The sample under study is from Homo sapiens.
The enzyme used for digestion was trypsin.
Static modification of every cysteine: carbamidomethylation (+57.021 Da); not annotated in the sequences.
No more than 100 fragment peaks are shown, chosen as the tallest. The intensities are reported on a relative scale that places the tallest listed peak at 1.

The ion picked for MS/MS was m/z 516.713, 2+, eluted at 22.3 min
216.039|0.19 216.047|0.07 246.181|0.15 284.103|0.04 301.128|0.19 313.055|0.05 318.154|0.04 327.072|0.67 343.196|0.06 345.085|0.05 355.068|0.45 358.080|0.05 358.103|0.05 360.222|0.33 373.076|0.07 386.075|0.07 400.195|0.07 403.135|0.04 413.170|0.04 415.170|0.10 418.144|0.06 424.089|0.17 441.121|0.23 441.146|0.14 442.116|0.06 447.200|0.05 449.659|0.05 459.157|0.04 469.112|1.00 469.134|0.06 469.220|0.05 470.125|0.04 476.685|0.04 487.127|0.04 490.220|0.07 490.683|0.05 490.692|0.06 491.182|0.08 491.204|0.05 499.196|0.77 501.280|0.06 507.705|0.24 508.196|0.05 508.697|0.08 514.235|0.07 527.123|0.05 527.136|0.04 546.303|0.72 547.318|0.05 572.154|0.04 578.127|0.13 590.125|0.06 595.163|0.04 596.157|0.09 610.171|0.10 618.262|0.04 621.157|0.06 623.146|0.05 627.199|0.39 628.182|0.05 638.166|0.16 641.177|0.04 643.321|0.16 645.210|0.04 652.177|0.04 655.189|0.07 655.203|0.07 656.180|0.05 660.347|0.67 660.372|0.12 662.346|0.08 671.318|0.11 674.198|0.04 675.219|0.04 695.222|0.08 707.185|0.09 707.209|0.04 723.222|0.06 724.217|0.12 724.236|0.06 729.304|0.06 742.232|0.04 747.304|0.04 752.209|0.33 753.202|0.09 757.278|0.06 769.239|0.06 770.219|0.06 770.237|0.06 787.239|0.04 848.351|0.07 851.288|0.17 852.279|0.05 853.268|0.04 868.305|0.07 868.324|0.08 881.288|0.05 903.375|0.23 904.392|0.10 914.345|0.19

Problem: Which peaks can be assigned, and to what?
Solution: 246.181 [y2+], 360.222 [y3+], 546.303 [y4+], 660.347 [y5+], 903.375 [y6+], 373.076 [b2+], 487.127 [b3+], 787.239 [b5+], 343.196 [y3-NH3+], 643.321 [y5-NH3+], 355.068 [b2-H2O+], 469.112 [b3-H2O+], 655.189 [b4-H2O+], 656.180 [b4-NH3+], 769.239 [b5-H2O+], 770.219 [b5-NH3+], 868.305 [b6-H2O+], 345.085 [a2+], 507.705 [p-H2O++], 508.196 [p-NH3++], 400.195 [int WNV], 415.170 [int NWN]

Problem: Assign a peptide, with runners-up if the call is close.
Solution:
  EY(+79.97)NWNVK: 99%